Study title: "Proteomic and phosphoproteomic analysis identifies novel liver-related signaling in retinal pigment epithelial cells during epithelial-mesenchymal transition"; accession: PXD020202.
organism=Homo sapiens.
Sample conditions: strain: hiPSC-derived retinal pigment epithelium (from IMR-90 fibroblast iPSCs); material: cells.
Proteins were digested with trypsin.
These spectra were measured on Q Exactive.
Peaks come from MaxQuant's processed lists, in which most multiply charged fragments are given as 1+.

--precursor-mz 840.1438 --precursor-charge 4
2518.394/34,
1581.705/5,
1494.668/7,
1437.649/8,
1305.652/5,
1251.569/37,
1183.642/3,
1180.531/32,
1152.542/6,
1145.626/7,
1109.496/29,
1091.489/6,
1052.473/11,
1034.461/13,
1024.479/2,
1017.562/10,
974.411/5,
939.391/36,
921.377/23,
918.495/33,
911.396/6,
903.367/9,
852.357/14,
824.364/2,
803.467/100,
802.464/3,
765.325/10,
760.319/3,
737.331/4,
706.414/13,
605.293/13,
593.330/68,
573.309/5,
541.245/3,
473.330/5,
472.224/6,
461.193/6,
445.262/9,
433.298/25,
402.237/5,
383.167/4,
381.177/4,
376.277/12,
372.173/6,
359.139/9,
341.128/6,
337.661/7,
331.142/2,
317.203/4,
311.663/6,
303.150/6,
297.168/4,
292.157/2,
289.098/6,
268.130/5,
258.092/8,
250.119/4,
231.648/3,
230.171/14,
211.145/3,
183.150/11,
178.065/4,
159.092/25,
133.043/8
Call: (+229.16)-SQC(+57.02)C(+57.02)SSLGAAWGSPC(+57.02)TLC(+57.02)QVDPIC(+57.02)GK(+229.16)
Assignment confidence: secure, 99%
Mods: a TMT 6/10/11-plex tag on the N-terminus, carbamidomethylation on C3, carbamidomethylation on C4, carbamidomethylation on C15, carbamidomethylation on C18, carbamidomethylation on C24 and a TMT 6/10/11-plex tag on K26
Chemical formula: C133[13C]8H227N37[15N]2O45S5
Monoisotopic mass: 3356.5486 Da
Mass error: -0.7 ppm
Share of listed intensity explained: 85%
Bond coverage: 22 of 25
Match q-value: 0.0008
Explained peaks: 133.043 = C(cam) immonium; 159.092 = W immonium; 183.150 = PI-28 internal; 211.145 = PI internal; 230.171 = tag ion; 258.092 = PC(+57.02) internal; 289.098 = QC(+57.02) internal; 297.168 = y3^2; 317.203 = b1; 331.142 = WGS internal; 341.128 = PC(+57.02)T-18 internal; 359.139 = PC(+57.02)T internal; 376.277 = y1; 402.237 = y5^2; 433.298 = y2; 445.262 = b2; 472.224 = PC(+57.02)TL internal; 573.309 = y8^2; 593.330 = y3; 605.293 = b3; 706.414 = y4; 737.331 = a4; 760.319 = PC(+57.02)TLC(+57.02)Q internal; 765.325 = b4; 803.467 = y5; 824.364 = a5; 852.357 = b5; 911.396 = a6; 918.495 = y6; 921.377 = b6-18; 939.391 = b6; 1017.562 = y7; 1024.479 = a7; 1034.461 = b7-18; 1052.473 = b7; 1091.489 = b8-18; 1109.496 = b8; 1145.626 = y8; 1152.542 = a9; 1180.531 = b9; 1251.569 = b10; 1305.652 = y9; 1437.649 = b11; 1494.668 = b12; 1581.705 = b13